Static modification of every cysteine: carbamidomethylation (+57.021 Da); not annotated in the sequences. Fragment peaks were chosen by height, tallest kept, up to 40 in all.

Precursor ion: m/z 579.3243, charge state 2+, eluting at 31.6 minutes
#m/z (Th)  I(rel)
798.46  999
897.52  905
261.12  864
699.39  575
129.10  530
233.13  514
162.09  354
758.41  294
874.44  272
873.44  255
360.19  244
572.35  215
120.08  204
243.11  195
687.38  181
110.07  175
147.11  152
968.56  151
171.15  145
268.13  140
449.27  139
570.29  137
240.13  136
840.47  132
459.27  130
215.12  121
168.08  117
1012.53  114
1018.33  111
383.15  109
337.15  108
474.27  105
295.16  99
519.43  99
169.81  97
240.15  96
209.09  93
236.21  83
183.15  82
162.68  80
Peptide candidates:
1) [Acetyl]-FAVVGRPNAGK, probability 85%
Mods: acetylation on the N-terminus; Formula: C52H84N16O14; Monoisotopic mass: 1156.6353 Da; Error: -1.1 ppm; Intensity explained: 61%; Bond coverage: 5 of 10; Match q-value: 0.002; Protein's organism: Flavobacterium johnsoniae; Order taken from the database: G5-G10
Marked peaks: y1 (147.11) | y7 (699.39) | y8 (798.46) | y9 (897.52) | y9 2+ (449.27) | y10 (968.56) | b2 (261.12) | b3 (360.19) | y1-H2O (129.10) | b2-H2O (243.11) | a1 (162.09) | a2 (233.13) | imm. F (120.08)

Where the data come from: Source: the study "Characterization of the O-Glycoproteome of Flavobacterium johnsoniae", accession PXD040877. The sample was taken from Flavobacterium johnsoniae UW101. The study characterises the O-glycoproteome of the gliding Bacteroidota bacterium Flavobacterium johnsoniae, identifying glycosylation sites and the major glycan structure. Cells were fractionated into membrane (cell envelope), soluble and culture fluid fractions. Each fraction was separated by SDS-PAGE into 12 bands and analysed. Experimental condition: strain: UW101; extract: SDS-PAGE gel bands, trypsin digest. Digest: trypsin. The instrument was Orbitrap Fusion Lumos.